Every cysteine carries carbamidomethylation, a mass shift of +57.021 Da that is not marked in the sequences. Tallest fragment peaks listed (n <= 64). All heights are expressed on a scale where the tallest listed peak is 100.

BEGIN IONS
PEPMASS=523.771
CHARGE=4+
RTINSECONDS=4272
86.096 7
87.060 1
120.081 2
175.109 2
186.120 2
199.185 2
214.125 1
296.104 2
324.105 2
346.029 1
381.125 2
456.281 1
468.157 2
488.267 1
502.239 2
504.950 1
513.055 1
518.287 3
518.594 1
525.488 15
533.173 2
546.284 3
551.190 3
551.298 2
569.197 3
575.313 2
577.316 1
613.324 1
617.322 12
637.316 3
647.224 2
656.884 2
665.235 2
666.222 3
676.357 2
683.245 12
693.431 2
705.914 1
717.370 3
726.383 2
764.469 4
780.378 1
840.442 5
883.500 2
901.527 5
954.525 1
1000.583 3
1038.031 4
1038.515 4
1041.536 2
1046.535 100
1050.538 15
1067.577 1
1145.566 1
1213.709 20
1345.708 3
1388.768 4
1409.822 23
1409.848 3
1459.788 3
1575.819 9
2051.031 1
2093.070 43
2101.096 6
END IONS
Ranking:
#1 CYGSTNPVNVVHATFKGLK: confident, 99%
Formula: C93H146N26O27S; Calculated monoisotopic mass: 2091.0571 Da; Intensity explained: 53%; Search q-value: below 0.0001; Source protein: Small ribosomal subunit protein uS5 (rpsE, Q3K605); Residues: 128-146; Taxon: Pseudomonas fluorescens; Neutral mass: 2091.055 Da; Residues the ladder does not order: C1-Y2, N9-V10, T14-K19
Fragment ions: 86.096 is immonium L/I; 120.081 is immonium F; 296.104 is a2; 324.105 is b2; 381.125 is b3; 468.157 is b4; 551.190 is b5-H2O; 569.197 is b5; 656.884 is y12++; 665.235 is b6-H2O; 666.222 is b6-NH3; 683.245 is b6; 693.431 is y6; 764.469 is y7; 883.500 is y8-H2O; 901.527 is y8; 1000.583 is y9; 1046.535 is precursor++; 1213.709 is y11; 1409.822 is y13

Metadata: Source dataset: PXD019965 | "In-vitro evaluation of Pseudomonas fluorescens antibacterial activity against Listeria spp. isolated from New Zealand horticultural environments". The analysed material came from Pseudomonas fluorescens. Pseudomonas fluorescens isolates from an apple packhouse that inhibit Listeria on solid media were profiled by whole-cell lysate proteomics to compare secretion system proteins, especially the type VI secretion system, among strains. Four strains were analysed. The sample: material: cells; medium: BHI broth; time: 24 h growth; extract: whole-cell lysate, tryptic digest. The enzyme used for digestion was trypsin. MS instrument: TripleTOF 6600.